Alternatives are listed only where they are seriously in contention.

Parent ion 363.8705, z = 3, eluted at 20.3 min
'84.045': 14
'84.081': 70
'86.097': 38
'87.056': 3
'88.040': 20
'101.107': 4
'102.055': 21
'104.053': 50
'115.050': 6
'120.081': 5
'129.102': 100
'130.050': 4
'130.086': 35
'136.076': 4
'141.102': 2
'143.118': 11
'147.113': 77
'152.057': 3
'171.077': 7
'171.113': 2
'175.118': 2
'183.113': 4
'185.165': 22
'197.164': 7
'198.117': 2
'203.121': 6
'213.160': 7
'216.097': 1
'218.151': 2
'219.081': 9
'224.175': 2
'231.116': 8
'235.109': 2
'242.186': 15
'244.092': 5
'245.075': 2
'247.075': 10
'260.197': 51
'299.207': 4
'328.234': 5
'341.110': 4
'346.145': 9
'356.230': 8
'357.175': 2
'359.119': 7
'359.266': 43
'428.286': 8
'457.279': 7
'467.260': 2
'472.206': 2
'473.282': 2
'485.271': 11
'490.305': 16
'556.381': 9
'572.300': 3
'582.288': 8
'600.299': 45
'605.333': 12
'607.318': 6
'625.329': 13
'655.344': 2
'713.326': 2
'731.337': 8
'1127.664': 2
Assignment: KIGGEDMVIK, probability 99%
Modifications: none; Calculated monoisotopic mass: 1088.5900 Da; Error: -0.3 ppm; Share of listed intensity explained: 90%; Cleavages seen: 8 of 9; Protein match: Succinate--CoA ligase [ADP-forming] subunit beta, mitochondrial (SMACR_00014, A0A8S8ZFW9); Observed mass: 1088.590 Da
Identified fragments:
immonium E-H2O: 84.045
immonium K-NH3: 84.081
immonium L/I: 86.097
GG-CO internal: 87.056
immonium D: 88.040
a1: 101.107
immonium E: 102.055
immonium M: 104.053
GG internal: 115.050
y1-H2O: 129.102
y1-NH3: 130.086
b3-H2O^2: 141.102
IG-CO internal: 143.118
y1: 147.113
IG internal: 171.113
VI-CO internal: 185.165
MV-CO internal: 203.121
VI internal: 213.160
DM-CO internal: 219.081
b2-H2O: 224.175
MV internal: 231.116
b2: 242.186
GGE internal: 244.092
ED internal: 245.075
DM internal: 247.075
y2: 260.197
b3: 299.207
a4: 328.234
DMV internal: 346.145
b4: 356.230
IGGE internal: 357.175
GGED internal: 359.119
y3: 359.266
a5: 457.279
b5-H2O: 467.260
y4-NH3: 473.282
b5: 485.271
y4: 490.305
a6: 572.300
b6-H2O: 582.288
b6: 600.299
y5: 605.333
b7-H2O: 713.326
b7: 731.337

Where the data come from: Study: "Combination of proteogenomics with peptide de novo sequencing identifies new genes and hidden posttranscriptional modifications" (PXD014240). Sample species: Sordaria macrospora. Sample details: strain: R19027 (wild type); genotype: wild type; genome: PRJNA391581; material: mycelium; time: 7 days; medium: BMM liquid medium; method: trypsin digestion, pH 8. Enzymatic digestion was performed using trypsin.